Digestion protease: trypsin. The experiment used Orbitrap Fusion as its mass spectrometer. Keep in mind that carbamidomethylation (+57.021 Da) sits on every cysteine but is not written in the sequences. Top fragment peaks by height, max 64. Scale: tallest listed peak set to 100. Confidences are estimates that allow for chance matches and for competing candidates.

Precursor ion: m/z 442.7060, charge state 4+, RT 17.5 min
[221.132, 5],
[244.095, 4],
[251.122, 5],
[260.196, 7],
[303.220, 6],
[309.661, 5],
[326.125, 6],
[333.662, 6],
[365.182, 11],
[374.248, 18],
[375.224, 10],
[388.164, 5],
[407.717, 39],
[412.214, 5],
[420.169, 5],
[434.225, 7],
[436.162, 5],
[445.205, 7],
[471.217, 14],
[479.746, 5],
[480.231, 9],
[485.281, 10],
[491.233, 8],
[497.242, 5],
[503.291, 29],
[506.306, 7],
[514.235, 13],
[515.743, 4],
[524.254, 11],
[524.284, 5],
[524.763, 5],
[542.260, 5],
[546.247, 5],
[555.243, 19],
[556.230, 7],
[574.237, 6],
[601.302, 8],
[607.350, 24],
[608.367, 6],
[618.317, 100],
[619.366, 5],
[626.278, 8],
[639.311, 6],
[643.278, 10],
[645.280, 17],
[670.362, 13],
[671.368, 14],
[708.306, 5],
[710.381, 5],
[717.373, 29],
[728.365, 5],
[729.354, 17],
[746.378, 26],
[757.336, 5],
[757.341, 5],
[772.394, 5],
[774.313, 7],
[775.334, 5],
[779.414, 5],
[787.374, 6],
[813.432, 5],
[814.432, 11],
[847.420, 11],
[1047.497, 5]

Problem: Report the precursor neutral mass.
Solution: Computed: 1766.795 Da. Method: (m/z − 1.00728) × 4.

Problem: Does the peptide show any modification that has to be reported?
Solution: The answer is no.

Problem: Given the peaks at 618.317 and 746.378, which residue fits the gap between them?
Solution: Taking the difference yields 128.061, in agreement with glutamine (Q), residue mass 128.059.

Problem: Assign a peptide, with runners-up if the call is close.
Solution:
- FMGHTFAETQDEAKR | almost certain, 99%

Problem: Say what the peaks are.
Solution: 251.12 is a2, 309.66 is y5²⁺, 326.13 is internal MGH, 365.18 is y6-NH3²⁺, 374.25 is y3, 485.28 is y4-H2O, 497.24 is y13³⁺, 503.29 is y4, 515.74 is y9-NH3²⁺, 524.25 is y9²⁺, 546.25 is a5, 556.23 is b5-H2O, 574.24 is b5, 618.32 is y5, 639.31 is y11-H2O²⁺, 728.37 is y6-H2O, 729.35 is y6-NH3, 746.38 is y6, 847.42 is y7, 1047.50 is y9

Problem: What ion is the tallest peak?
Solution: The ion observed at m/z 618.317 is y5. It represents the last 5 residues (DEAKR), charge 1+.

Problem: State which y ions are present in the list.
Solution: y3, y4, y5, y6, y7, y9 and y13.